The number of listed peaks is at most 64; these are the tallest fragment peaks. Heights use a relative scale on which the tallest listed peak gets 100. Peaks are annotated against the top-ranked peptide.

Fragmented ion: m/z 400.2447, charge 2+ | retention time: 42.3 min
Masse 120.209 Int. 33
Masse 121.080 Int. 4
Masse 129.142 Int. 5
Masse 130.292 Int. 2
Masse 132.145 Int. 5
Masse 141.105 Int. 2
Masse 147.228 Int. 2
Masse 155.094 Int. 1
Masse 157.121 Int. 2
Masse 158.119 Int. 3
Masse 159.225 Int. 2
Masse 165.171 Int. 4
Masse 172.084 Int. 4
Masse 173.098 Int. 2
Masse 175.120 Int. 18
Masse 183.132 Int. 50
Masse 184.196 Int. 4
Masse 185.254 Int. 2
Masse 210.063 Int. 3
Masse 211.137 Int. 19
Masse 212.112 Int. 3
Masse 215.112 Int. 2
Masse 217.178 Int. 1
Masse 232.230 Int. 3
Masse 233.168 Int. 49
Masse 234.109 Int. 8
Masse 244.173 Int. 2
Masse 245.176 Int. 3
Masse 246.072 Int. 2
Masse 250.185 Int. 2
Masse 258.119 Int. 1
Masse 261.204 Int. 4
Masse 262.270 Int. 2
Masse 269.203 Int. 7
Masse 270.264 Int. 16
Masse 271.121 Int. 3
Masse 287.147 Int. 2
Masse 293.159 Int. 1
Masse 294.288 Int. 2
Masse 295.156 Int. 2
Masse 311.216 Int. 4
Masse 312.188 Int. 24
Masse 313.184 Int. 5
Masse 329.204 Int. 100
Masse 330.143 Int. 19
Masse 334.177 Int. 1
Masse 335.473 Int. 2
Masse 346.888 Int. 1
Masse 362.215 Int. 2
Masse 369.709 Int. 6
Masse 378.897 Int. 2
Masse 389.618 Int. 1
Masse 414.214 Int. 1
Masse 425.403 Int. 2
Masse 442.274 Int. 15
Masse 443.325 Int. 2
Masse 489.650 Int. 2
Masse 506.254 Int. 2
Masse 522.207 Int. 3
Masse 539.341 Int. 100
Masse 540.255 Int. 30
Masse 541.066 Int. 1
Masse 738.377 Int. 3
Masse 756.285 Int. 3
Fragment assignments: 175.12 (y1) | 215.11 (y2-NH3) | 233.17 (a2) | 329.20 (y3) | 442.27 (y4) | 539.34 (y5)
Leading candidate: LFPLPGR
Confidence: 0.98
Mods: none
Molecular formula: C39H62N10O8
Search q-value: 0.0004
Measured neutral mass: 798.475 Da
Residues the ladder does not order: L1-F2, P5-G6

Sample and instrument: Sample organism: Homo sapiens. The sample: material: cerebrospinal fluid; time: first demyelinating attack. Proteins were digested with trypsin. Instrument used: Orbitrap Fusion.